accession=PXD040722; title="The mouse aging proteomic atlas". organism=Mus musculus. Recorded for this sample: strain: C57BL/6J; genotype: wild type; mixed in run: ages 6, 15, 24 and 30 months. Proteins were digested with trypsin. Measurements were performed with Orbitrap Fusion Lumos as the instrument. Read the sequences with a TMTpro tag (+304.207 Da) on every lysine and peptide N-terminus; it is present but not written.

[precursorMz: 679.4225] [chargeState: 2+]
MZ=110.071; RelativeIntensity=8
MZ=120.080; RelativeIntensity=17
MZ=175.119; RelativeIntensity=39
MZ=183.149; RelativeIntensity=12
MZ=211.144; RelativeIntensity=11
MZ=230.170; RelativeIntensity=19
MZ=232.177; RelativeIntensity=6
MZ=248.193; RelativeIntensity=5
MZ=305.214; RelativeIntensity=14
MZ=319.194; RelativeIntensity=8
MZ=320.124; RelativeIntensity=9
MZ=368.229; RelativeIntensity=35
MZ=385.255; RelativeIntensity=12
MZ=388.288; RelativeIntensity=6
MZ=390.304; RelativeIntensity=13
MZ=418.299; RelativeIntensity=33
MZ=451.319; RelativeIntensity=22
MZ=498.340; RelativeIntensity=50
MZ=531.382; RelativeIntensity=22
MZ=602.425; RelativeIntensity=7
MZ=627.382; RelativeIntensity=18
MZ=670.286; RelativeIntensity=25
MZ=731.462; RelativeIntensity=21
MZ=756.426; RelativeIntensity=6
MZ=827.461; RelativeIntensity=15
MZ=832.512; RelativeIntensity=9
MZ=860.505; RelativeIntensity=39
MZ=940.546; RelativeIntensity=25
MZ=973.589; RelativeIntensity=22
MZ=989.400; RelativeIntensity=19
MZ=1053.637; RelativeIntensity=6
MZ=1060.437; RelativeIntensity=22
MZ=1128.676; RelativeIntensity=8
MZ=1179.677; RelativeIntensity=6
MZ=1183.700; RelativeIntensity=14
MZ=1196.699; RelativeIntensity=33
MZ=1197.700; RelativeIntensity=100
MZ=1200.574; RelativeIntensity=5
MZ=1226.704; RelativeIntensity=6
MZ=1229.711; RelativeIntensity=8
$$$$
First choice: LLAEELPLR
Confidence: very high, 99%
Modifications: only the fixed ones
Formula: C56[13C]7H109N13[15N]2O17
Precursor error: +0.2 ppm
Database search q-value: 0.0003
From protein: Dystrophin (Dmd, P11531)
Taxon: Mus musculus
Neutral mass: 1356.830 Da
Stretches of unproven order: P7-L8
Annotation: y1 at 175.119 | int. LP-CO at 183.149 | int. LP at 211.144 | intact tag at 305.214 | y3-NH3 at 368.229 | y3 at 385.255 | a1 at 390.304 | b1 at 418.299 | y4 at 498.340 | b2 at 531.382 | b3 at 602.425 | y5 at 627.382 | b4 at 731.462 | y6 at 756.426 | y7 at 827.461 | a5 at 832.512 | b5 at 860.505 | y8 at 940.546 | b6 at 973.589